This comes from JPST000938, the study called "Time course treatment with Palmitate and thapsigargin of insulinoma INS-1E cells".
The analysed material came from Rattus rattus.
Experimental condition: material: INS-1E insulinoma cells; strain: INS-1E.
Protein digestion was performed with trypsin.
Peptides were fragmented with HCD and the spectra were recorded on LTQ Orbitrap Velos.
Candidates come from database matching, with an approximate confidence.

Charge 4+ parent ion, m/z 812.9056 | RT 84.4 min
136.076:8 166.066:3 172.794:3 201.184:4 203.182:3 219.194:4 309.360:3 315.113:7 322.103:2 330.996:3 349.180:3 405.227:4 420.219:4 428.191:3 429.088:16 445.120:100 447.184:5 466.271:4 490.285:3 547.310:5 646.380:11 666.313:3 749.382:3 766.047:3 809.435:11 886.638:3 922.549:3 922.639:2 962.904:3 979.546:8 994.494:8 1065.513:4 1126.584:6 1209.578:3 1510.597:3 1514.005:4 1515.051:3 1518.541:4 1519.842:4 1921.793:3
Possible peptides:
  (itraq8)-GQGVYLGM(ox)PGC(cam)LPAYDALAGQFIEASSR (prob. 90%)
Mods: an iTRAQ 8-plex tag on the N-terminus, oxidation on M8 and carbamidomethylation on C11
Chemical formula: C136[13C]7H222N37[15N]O44S2
Theoretical neutral mass: 3247.5949 Da
Precursor mass error: -0.5 ppm
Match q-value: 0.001
Protein: Endoplasmic reticulum resident protein 29 (Erp29, P52555)
Interpreted peaks:
| m/z | ion |
|---|---|
| 136.076 | imm. Y |
| 315.113 | int(PGC(cam)) |
| 349.180 | y3+ |
| 420.219 | y4+ |
| 428.191 | int(PGC(cam)L) |
| 447.184 | int(PAYD) |
| 490.285 | b2+ |
| 547.310 | b3+ |
| 646.380 | b4+ |
| 809.435 | b5+ |
| 979.546 | b7+ |
| 994.494 | y9+ |
| 1065.513 | y10+ |
| 1126.584 | b8+ |